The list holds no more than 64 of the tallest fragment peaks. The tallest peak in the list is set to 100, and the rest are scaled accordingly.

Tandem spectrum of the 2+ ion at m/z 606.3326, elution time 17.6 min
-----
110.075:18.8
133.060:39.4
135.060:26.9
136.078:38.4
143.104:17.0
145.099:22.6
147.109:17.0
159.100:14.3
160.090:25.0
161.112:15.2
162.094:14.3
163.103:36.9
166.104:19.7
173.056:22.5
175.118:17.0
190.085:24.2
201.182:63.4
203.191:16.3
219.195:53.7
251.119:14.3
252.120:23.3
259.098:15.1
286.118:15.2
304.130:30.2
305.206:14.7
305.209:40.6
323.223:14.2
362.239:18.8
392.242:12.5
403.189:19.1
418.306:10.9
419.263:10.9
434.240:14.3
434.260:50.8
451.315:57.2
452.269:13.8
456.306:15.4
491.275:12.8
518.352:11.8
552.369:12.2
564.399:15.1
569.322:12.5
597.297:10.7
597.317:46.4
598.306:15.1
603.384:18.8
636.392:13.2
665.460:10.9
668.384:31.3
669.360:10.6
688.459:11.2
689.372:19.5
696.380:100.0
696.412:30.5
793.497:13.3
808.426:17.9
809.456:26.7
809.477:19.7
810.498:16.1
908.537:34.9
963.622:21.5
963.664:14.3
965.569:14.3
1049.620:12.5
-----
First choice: (itraq8)-EYVIVGGGN
Reliability: 0.99
Modified residues: an iTRAQ 8-plex tag on the N-terminus
Matched intensity: 34%
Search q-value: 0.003
Observed mass: 1210.651 Da
Peptide ends: one end was not made by the enzyme
Order taken from the database: none
Assigned peaks:
-----
110.075:18.8 = none
133.060:39.4 = y1
135.060:26.9 = none
136.078:38.4 = Imm-Y
143.104:17.0 = none
145.099:22.6 = none
147.109:17.0 = none
159.100:14.3 = none
160.090:25.0 = none
161.112:15.2 = none
162.094:14.3 = none
163.103:36.9 = none
166.104:19.7 = none
173.056:22.5 = y2-NH3
175.118:17.0 = none
190.085:24.2 = y2
201.182:63.4 = none
203.191:16.3 = none
219.195:53.7 = none
251.119:14.3 = none
252.120:23.3 = none
259.098:15.1 = none
286.118:15.2 = y4-H2O
304.130:30.2 = y4
305.206:14.7 = none
305.209:40.6 = none
323.223:14.2 = none
362.239:18.8 = none
392.242:12.5 = none
403.189:19.1 = y5
418.306:10.9 = none
419.263:10.9 = none
434.240:14.3 = none
434.260:50.8 = b1
451.315:57.2 = none
452.269:13.8 = none
456.306:15.4 = none
491.275:12.8 = none
518.352:11.8 = none
552.369:12.2 = none
564.399:15.1 = none
569.322:12.5 = a2
597.297:10.7 = none
597.317:46.4 = b2
598.306:15.1 = none
603.384:18.8 = none
636.392:13.2 = none
665.460:10.9 = none
668.384:31.3 = a3
669.360:10.6 = none
688.459:11.2 = none
689.372:19.5 = none
696.380:100.0 = b3
696.412:30.5 = none
793.497:13.3 = none
808.426:17.9 = none
809.456:26.7 = none
809.477:19.7 = b4
810.498:16.1 = none
908.537:34.9 = b5
963.622:21.5 = none
963.664:14.3 = none
965.569:14.3 = b6
1049.620:12.5 = none
-----

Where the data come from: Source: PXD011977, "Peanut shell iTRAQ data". Material from Arachis hypogaea was analysed. Conditions of this sample: run type: fraction series; material: shell; extract: high-pH reversed-phase peptide fraction; itraq channels: mixed treatment conditions. Peptides were produced with trypsin as the protease. Instrument used: TripleTOF 5600.